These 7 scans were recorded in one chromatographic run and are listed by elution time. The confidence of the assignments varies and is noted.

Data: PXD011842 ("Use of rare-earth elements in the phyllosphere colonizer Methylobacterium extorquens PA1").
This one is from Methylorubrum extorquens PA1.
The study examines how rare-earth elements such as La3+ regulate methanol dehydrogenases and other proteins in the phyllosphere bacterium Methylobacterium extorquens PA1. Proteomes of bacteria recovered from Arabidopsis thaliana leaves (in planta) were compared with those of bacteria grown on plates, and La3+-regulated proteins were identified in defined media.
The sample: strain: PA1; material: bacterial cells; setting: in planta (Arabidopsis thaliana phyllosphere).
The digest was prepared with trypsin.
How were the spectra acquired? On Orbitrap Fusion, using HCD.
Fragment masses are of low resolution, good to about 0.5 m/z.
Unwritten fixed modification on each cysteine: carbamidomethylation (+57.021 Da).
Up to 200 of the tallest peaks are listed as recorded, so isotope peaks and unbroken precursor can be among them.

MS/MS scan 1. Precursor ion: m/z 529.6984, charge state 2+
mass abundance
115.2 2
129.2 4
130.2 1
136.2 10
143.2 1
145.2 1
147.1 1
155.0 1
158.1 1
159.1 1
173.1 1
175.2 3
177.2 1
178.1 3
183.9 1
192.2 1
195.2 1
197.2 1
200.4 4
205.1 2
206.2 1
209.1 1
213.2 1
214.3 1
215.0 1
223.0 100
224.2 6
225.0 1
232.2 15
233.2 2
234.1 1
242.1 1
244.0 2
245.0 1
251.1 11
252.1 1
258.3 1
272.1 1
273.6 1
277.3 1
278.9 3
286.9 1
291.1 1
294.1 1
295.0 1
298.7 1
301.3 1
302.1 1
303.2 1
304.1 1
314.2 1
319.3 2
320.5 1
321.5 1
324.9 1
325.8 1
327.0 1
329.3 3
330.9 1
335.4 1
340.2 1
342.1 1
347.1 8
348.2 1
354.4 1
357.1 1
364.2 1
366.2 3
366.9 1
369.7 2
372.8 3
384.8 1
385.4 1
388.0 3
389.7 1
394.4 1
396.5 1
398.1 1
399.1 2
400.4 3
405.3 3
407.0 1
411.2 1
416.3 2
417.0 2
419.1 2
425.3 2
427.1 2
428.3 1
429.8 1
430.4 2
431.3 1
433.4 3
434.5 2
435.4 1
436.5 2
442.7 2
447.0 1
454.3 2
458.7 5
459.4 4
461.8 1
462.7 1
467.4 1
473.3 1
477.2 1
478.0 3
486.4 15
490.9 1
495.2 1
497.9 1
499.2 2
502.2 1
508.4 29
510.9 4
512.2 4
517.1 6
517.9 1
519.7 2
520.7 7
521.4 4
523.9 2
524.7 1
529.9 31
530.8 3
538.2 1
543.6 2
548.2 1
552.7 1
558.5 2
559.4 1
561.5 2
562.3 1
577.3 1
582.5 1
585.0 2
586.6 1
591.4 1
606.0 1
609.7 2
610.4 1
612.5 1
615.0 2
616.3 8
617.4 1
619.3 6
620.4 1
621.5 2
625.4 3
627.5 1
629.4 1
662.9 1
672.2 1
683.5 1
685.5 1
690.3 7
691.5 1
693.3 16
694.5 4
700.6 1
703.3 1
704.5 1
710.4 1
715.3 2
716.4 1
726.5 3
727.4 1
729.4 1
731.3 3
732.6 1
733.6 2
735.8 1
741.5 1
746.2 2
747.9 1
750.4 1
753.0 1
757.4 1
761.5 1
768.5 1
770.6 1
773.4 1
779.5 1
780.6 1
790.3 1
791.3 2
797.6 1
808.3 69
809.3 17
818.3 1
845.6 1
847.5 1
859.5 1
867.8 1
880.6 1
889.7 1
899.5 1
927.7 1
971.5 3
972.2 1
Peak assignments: no ion series assigned
ID: unknown

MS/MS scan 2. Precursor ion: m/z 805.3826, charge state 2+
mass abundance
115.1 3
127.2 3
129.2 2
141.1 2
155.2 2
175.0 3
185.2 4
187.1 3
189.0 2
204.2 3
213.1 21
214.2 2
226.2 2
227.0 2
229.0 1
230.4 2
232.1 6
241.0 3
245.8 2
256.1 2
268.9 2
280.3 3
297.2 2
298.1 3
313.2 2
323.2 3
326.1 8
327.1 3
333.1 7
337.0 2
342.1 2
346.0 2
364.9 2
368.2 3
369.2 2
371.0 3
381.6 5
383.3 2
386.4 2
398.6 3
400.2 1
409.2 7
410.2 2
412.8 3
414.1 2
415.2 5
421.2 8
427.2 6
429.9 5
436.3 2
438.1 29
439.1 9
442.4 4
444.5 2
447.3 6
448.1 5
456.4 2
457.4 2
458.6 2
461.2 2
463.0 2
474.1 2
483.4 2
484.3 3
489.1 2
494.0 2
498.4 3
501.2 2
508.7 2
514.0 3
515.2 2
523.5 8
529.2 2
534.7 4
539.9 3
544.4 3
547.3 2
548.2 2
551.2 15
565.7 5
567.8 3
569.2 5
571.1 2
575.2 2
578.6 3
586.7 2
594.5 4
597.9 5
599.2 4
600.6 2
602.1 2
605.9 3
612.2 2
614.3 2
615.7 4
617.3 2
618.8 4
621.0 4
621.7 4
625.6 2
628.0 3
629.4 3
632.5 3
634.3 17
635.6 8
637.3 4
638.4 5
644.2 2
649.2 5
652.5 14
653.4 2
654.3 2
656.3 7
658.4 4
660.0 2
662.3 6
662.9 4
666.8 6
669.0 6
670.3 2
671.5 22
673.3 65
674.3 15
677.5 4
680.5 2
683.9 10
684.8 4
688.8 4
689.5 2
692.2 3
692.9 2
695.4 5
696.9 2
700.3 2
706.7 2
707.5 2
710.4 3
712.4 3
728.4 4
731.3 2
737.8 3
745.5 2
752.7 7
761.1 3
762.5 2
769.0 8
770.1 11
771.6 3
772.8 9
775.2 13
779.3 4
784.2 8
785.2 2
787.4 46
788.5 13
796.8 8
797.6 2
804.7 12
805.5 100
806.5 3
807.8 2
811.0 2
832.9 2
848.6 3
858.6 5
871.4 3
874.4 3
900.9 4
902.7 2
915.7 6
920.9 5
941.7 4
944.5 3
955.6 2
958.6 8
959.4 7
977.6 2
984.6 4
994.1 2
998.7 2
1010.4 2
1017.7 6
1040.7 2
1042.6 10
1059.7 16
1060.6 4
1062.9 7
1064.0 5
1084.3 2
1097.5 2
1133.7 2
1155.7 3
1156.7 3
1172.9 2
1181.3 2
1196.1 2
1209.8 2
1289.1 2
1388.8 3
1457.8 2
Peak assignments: no ion series assigned
ID: no confident match

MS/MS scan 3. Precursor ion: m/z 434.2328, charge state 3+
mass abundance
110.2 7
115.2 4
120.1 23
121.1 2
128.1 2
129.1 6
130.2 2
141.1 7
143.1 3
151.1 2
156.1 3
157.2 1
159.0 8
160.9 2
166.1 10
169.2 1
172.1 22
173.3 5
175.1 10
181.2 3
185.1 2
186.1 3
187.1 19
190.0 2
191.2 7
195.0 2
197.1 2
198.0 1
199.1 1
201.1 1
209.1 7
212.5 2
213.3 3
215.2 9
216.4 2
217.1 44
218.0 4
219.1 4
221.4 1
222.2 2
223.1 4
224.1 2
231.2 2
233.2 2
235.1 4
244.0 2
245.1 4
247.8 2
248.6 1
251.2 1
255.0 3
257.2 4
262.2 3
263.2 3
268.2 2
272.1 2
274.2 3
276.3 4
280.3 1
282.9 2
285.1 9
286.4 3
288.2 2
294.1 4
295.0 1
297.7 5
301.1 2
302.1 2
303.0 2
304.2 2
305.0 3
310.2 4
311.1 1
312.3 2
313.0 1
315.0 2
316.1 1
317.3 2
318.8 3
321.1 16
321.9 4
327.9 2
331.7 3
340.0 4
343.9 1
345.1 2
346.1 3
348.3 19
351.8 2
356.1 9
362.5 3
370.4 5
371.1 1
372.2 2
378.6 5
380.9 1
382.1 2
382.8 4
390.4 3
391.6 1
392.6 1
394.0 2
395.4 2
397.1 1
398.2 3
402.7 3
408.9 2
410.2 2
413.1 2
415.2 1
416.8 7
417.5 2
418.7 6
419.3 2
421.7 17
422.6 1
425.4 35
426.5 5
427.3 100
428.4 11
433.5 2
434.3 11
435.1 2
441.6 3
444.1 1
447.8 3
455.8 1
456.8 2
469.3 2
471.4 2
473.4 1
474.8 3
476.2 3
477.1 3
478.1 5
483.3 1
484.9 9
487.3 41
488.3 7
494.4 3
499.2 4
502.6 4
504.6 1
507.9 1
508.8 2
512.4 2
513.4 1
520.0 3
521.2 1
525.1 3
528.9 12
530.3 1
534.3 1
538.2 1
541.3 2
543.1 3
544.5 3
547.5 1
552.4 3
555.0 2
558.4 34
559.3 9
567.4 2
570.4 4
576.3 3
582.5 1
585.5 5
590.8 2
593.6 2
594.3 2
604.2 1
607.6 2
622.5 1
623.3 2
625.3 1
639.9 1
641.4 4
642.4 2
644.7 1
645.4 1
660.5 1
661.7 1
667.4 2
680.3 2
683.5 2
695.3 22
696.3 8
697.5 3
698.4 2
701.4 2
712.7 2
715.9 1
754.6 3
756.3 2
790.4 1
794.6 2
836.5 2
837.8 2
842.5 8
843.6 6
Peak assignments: immonium H = 110.2 | immonium F = 120.1 | y1 = 175.1 | a2 = 217.1 | y2 = 262.2 | y6 2+ = 348.3 | y7 2+ = 421.7 | y4 = 487.3 | y4 isotope = 488.3 | y9 2+ = 528.9 | y5 = 558.4 | y5 isotope = 559.3 | y6 = 695.3 | y6 isotope = 696.3 | y7 = 842.5
ID: MITLFHAPQSR
Certainty: 99%
Other candidates: none found

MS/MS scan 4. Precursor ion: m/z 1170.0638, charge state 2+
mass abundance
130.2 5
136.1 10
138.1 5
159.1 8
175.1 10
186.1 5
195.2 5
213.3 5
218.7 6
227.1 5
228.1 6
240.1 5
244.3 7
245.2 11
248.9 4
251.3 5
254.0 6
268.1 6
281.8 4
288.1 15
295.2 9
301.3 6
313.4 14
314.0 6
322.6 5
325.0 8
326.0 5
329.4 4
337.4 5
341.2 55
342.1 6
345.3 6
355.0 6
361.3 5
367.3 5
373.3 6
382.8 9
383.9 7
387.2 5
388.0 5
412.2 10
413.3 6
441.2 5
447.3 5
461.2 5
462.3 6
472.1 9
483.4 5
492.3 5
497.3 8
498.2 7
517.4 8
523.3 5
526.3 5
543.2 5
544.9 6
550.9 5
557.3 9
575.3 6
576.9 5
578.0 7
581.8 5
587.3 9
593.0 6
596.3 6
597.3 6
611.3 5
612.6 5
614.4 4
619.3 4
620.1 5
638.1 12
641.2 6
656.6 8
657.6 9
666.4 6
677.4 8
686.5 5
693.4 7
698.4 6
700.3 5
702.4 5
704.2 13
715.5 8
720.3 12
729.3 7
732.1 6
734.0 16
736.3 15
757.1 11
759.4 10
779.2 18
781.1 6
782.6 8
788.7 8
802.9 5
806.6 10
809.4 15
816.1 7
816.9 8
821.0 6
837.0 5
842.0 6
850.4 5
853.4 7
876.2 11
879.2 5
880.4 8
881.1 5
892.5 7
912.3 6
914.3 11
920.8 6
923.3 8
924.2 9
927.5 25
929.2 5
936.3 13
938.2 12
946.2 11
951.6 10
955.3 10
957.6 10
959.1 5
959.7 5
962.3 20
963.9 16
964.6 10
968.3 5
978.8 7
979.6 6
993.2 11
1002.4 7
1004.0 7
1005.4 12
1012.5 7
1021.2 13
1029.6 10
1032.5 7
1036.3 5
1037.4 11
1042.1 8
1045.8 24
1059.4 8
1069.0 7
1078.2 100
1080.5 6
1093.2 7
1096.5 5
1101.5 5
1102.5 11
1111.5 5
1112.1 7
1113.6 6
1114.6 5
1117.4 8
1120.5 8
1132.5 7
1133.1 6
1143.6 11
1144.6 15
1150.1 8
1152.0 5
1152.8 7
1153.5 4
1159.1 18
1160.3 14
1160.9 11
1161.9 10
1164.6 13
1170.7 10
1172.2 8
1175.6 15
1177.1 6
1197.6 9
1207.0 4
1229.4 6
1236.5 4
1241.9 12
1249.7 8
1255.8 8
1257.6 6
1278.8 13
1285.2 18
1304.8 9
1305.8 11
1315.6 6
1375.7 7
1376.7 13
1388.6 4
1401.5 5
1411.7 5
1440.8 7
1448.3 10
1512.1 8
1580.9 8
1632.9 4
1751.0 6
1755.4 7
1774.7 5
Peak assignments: no ion series assigned
ID: no peptide assigned

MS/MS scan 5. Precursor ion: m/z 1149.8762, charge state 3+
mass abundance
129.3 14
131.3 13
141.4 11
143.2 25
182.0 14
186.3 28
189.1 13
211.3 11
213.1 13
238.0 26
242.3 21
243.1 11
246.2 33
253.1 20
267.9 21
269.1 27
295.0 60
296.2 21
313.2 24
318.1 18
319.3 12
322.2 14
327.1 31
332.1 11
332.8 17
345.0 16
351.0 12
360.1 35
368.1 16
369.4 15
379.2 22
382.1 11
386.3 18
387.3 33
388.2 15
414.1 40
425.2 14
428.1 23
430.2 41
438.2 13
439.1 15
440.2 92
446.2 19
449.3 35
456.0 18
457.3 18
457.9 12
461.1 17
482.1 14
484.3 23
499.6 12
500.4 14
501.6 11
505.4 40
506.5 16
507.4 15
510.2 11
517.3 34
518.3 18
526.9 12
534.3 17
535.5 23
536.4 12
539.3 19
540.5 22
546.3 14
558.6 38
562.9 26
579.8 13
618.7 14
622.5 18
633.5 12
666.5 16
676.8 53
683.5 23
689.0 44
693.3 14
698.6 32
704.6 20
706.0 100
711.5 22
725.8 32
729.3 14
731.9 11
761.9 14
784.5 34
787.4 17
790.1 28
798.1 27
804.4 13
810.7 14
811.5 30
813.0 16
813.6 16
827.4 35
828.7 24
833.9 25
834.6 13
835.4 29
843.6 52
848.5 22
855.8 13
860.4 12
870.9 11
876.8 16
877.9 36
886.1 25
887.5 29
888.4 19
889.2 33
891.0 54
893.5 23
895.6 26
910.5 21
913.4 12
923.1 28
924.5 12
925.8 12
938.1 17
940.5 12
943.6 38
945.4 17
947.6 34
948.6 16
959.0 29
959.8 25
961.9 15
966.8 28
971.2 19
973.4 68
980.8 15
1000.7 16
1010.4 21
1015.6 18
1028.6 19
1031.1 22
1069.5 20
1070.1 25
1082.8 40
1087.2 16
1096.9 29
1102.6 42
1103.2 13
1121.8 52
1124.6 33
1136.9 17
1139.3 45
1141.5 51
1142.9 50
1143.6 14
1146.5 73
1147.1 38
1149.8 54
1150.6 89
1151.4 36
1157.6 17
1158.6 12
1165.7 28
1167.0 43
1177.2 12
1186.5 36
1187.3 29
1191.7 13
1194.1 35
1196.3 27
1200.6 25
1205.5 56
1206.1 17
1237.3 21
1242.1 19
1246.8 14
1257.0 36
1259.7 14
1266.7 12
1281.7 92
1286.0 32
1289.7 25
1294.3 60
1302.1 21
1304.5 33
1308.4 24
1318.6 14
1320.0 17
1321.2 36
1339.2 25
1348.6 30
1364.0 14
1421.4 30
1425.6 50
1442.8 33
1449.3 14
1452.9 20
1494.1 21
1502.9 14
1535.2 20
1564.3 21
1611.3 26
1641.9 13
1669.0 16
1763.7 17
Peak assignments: no ion series assigned
ID: unidentified

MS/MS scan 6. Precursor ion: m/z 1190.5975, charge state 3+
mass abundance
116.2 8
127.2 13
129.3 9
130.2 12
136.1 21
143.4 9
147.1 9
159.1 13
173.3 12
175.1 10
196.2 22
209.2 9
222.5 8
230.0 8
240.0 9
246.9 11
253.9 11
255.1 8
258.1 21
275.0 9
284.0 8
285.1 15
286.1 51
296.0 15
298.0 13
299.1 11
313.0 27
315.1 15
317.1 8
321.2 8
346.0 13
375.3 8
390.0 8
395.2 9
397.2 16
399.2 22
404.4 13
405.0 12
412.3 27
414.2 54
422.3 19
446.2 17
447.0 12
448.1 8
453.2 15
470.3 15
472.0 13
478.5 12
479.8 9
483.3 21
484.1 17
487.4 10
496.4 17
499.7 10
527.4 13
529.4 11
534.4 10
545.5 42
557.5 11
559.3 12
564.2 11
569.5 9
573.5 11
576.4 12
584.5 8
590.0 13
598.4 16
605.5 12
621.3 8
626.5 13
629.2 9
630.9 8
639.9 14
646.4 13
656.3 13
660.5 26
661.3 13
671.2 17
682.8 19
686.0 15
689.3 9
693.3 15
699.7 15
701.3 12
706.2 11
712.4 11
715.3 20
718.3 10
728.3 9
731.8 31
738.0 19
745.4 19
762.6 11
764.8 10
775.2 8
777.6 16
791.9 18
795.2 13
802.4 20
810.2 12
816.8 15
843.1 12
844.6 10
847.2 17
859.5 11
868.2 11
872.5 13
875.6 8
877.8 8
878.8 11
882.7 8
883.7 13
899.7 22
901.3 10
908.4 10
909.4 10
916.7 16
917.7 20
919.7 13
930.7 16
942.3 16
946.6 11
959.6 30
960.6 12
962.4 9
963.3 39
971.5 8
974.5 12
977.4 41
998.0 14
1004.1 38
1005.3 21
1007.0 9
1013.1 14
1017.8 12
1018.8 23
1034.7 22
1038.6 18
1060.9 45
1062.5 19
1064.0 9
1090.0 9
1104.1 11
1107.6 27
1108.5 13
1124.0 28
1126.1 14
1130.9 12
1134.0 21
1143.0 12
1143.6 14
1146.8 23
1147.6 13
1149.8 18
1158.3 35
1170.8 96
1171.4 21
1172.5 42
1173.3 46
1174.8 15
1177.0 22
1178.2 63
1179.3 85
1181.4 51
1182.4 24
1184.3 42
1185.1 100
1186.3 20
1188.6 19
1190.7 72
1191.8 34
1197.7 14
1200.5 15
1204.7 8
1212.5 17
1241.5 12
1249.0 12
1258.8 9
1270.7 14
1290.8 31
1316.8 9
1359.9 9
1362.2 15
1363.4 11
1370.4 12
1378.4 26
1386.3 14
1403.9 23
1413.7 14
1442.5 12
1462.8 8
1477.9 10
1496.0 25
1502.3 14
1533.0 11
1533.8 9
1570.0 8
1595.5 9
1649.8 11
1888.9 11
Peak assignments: no ion series assigned
ID: unidentified

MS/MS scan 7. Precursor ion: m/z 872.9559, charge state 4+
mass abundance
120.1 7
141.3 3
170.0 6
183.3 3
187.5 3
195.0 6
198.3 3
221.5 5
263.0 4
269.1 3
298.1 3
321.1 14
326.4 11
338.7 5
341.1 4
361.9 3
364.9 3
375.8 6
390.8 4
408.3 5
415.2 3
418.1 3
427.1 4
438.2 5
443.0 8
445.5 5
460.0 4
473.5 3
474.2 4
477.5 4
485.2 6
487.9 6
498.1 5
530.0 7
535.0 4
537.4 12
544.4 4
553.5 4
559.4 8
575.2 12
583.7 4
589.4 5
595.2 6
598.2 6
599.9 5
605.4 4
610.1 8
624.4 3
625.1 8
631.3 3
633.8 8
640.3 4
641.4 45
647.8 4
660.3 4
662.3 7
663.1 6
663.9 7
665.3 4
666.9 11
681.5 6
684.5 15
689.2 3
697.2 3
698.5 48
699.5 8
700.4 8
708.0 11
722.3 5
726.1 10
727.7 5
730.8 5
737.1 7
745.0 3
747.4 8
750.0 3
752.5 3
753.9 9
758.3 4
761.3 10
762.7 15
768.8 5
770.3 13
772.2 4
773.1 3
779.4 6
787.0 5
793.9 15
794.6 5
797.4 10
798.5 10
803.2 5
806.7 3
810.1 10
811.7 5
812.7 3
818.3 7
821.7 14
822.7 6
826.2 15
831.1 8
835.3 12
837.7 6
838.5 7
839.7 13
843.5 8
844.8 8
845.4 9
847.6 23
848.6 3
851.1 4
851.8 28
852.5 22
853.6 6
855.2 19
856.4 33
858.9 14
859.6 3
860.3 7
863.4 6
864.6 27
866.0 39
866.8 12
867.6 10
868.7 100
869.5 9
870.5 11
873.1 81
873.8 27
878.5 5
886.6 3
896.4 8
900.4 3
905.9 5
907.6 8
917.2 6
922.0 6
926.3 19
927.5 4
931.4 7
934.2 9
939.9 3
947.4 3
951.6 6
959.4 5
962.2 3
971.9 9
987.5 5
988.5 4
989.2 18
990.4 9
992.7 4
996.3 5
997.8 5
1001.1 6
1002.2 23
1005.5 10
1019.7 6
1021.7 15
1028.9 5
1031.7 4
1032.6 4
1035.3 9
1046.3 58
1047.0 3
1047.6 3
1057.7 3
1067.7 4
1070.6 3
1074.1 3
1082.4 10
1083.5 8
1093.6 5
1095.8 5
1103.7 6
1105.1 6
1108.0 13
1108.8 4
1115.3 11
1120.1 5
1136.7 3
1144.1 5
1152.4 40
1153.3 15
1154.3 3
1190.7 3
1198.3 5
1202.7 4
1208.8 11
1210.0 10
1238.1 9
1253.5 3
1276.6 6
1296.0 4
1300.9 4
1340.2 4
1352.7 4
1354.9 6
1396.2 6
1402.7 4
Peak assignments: immonium F = 120.1 | y10 2+ = 537.4 | y5 = 544.4 | y6 = 641.4 | y7 = 698.5 | y7 isotope = 699.5 | y16 2+ = 867.6 | b7 = 886.6 | y9 = 926.3 | y9 isotope = 927.5 | b18 2+ = 1046.3 | b9 = 1070.6 | b20 2+ = 1152.4 | b21 2+ = 1208.8
ID: RVEIFLQSPEGVRPFGYDPDLFDLGPALQGR
Certainty: 70%
Other candidates: none found